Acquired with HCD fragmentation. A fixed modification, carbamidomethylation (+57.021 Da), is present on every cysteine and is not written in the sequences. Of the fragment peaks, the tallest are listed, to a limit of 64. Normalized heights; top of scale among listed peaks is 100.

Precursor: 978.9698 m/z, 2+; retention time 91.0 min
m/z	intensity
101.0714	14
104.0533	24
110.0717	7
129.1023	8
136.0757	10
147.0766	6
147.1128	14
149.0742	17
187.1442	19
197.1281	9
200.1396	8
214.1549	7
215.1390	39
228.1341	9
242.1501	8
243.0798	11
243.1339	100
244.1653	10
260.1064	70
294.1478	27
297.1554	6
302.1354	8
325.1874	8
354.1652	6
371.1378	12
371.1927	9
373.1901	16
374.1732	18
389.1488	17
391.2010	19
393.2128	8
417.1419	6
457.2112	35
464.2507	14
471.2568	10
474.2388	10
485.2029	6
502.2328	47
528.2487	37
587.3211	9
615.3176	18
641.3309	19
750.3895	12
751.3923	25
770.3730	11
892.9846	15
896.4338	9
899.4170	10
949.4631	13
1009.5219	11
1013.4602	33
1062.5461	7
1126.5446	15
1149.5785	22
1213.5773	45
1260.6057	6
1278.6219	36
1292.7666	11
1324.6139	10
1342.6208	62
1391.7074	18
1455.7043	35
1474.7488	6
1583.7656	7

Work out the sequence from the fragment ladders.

A precursor at m/z 978.9698 with charge 2+ means a neutral mass of 1955.925 Da.

y ladder, starting at 19.018 for water plus a proton, read from the C-terminus:
y1 147.1128: +128.0950 = K
y2 294.1478: +147.0350 = M(+15.99)
y3 457.2112: +163.0634 = Y
y4 528.2487: +71.0375 = A
y5 641.3309: +113.0822 = L/I
y6 770.3730: +129.0421 = E
y7 899.4170: +129.0440 = E
y8 1013.4602: +114.0432 = N
y9 1126.5446: +113.0844 = L/I
y10 1213.5773: +87.0327 = S
y11 1342.6208: +129.0435 = E
y12 1455.7043: +113.0835 = L/I
y13 1583.7656: +128.0613 = Q
The gap from the last y ion to the whole peptide (MH+) is 373.17, which corresponds to a gap that this step does not resolve

From a start of one proton (1.007), the b ions read from the N-terminal end:
b2 243.1339: +242.1266 = a gap, perhaps E + L/I, or K + N
b3 374.1732: +131.0393 = M
b4 502.2328: +128.0596 = Q
b5 615.3176: +113.0848 = L/I

What the steps support is <242.1266>MQLESLNEELAYM[+15.9949]K; they leave the rest open. Any L could be I.

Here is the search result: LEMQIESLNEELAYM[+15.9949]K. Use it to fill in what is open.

- LE: calculated 242.127, observed 242.1266
Its calculated mass is 1955.922 Da, and the precursor gives 1955.925.

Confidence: 99%
Identified fragments: {"b2": 243.1339, "internal-MQ": 260.1064, "y11": 1342.6208, "b4": 502.2328, "y10": 1213.5773, "a2": 215.1390, "y4": 528.2487, "y11-CH4SO": 1278.6219, "y12": 1455.7043, "y3": 457.2112, "y8": 1013.4602, "y2": 294.1478, "imm. M": 104.0533, "y10-CH4SO": 1149.5785, "y5": 641.3309, "y12-CH4SO": 1391.7074, "b3": 374.1732, "b5": 615.3176, "internal-EMQ": 389.1488, "internal-MQI": 373.1901, "y9": 1126.5446, "imm. Q": 101.0714, "y1": 147.1128, "y4-CH4SO": 464.2507, "y8-CH4SO": 949.4631, "internal-EMQ-H2O": 371.1378, "y6": 770.3730, "y7": 899.4170, "imm. Y": 136.0757, "y11-H2O": 1324.6139, "a4": 474.2388, "internal-LN": 228.1341, "a5": 587.3211, "internal-QIE": 371.1927, "internal-LN-CO": 200.1396, "internal-QI": 242.1501, "y3-CH4SO": 393.2128, "y1-H2O": 129.1023, "internal-QI-CO": 214.1549, "y9-CH4SO": 1062.5461, "y13": 1583.7656, "b4-NH3": 485.2029}